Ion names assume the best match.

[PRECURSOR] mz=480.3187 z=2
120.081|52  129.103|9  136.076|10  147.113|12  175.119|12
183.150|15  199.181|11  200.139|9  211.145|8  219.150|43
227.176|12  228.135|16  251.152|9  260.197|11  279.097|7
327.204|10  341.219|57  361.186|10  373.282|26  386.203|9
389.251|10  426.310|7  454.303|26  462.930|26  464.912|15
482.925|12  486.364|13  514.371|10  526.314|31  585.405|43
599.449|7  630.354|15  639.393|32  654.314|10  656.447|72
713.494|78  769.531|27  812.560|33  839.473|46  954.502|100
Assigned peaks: 147.11 y1, 260.20 y2, 373.28 y3, 486.36 y4, 599.45 y5, 713.49 y6, 812.56 y7, 361.19 b3, 129.10 y1-H2O, 219.15 a2, 327.20 int(VNL), 341.22 int(NLI), 454.30 int(NLII), 120.08 imm F
Top candidate: FVNLIILK
Match confidence: 99%
PTMs: none
Formula: C48H82N10O10
Calculated mass: 958.6215 Da
Precursor mass error: +1.4 ppm
Intensity explained: 40%

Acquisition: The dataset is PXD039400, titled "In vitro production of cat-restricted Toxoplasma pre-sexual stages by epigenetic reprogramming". The study's record names Homo sapiens and Toxoplasma gondii RH. Experimental condition: strain: RH AP2XII-1 mAID / AP2XI-2 mAID; material: infected human foreskin fibroblast cells; genotype: AP2XII-1 and AP2XI-2 conditional double knockdown (auxin-inducible degron); treatment: indole-3-acetic acid (AP2 depletion); time: 48 h; medium: DMEM with 10% fetal bovine serum. Digestion was done with trypsin. Run on Q Exactive HF.